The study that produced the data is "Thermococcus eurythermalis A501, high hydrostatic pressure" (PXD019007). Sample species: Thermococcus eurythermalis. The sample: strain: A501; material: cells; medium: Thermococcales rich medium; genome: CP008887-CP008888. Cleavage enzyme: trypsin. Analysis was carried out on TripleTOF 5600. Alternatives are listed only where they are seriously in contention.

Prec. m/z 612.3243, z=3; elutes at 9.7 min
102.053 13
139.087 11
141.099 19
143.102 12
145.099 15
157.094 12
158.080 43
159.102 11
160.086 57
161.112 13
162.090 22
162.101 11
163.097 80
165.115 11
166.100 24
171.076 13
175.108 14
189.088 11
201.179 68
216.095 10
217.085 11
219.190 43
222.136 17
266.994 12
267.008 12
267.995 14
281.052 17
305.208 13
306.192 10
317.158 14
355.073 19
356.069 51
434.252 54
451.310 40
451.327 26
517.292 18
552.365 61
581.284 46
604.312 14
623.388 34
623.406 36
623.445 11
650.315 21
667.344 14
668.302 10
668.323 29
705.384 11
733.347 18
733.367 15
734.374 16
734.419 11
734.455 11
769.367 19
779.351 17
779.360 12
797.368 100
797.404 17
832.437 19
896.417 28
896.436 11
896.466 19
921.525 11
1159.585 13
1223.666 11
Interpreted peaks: 451.327 y1, 552.365 y2, 623.406 y3, 434.252 b1, 581.284 b2, 668.323 b3, 797.368 b4, 896.436 b5, 921.525 y6-H2O, 517.292 b2-CH4SO, 650.315 b3-H2O, 733.367 b4-CH4SO, 779.351 b4-H2O, 832.437 b5-CH4SO, 769.367 a4
Sequences that fit:
1. (+304.21)-EM(+15.99)SEVTSQATK(+304.21) (99%)
PTMs: an iTRAQ 8-plex tag on the N-terminus, oxidation on M2 and an iTRAQ 8-plex tag on K11; Formula: C62[13C]14H131N19[15N]2O28S; Calculated monoisotopic mass: 1833.9604 Da; Error: -5.1 ppm; Explained intensity: 33%; Bonds covered: 8 of 10; Neutral mass: 1833.951 Da; Stretches of unproven order: T6-Q8